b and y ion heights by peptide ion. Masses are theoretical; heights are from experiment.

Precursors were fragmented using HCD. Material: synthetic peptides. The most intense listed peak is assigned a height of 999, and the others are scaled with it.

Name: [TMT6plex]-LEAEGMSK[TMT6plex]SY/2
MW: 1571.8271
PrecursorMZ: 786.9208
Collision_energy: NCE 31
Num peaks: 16
343.254 719 b1
472.297 969 b2
543.334 460 b3
626.371 250 y3
652.868 739 b8++
672.377 919 b4
696.384 699 b9++
713.403 509 y4
729.398 380 b5
844.444 200 y5
860.439 390 b6
901.465 999 y6
947.471 220 b7
1030.508 490 y7
1101.545 969 y8
1230.587 959 y9

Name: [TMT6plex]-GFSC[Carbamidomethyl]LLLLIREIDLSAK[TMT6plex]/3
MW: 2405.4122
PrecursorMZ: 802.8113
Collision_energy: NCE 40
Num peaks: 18
287.192 150 b1
376.276 629 y1
434.260 150 b2
447.313 220 y2
521.292 140 b3
534.345 470 y3
647.429 999 y4
681.323 470 b4
762.456 210 y5
794.407 589 b5
875.540 180 y6
880.503 799 b13++
907.491 799 b6
1004.583 230 y7
1016.079 120 b16++
1020.575 559 b7
1133.659 300 b8
1246.743 120 b9

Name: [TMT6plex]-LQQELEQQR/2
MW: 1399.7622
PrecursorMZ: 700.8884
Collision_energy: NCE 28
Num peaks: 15
175.119 929 y1
303.178 150 y2
343.254 999 b1
431.236 759 y3
471.313 430 b2
560.279 100 y4
599.371 230 b3
673.363 310 y5
728.414 450 b4
802.405 60 y6
841.498 190 b5
930.464 50 y7
970.541 210 b6
1098.599 60 b7
1226.658 50 b8

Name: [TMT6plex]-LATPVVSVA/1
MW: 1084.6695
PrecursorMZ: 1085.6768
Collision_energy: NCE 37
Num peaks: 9
189.123 20 y2
343.254 639 b1
414.291 999 b2
515.339 939 b3
571.345 20 y6
612.392 30 b4
711.460 320 b5
810.529 120 b6
897.561 80 b7

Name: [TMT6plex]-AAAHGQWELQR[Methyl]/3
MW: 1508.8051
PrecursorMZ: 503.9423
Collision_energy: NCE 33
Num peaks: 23
189.135 150 y1
290.674 569 b4++
301.207 20 b1
317.193 80 y2
319.185 410 b5++
372.244 140 b2
373.203 20 y5++
383.214 599 b6++
430.277 240 y3
443.282 999 b3
476.254 110 b7++
534.273 70 y8++
540.775 180 b8++
559.320 340 y4
580.340 170 b4
597.317 50 b9++
605.310 10 y10++
637.362 140 b5
661.346 20 b10++
745.399 460 y5
765.421 40 b6
873.458 80 y6
930.479 270 y7

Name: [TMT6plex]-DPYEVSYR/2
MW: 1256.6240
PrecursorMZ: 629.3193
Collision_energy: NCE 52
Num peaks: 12
175.119 649 y1
338.182 130 y2
345.197 999 b1
425.214 80 y3
442.250 330 b2
524.283 140 y4
605.313 250 b3
653.325 40 y5
734.356 250 b4
816.389 30 y6
833.424 10 b5
913.441 150 y7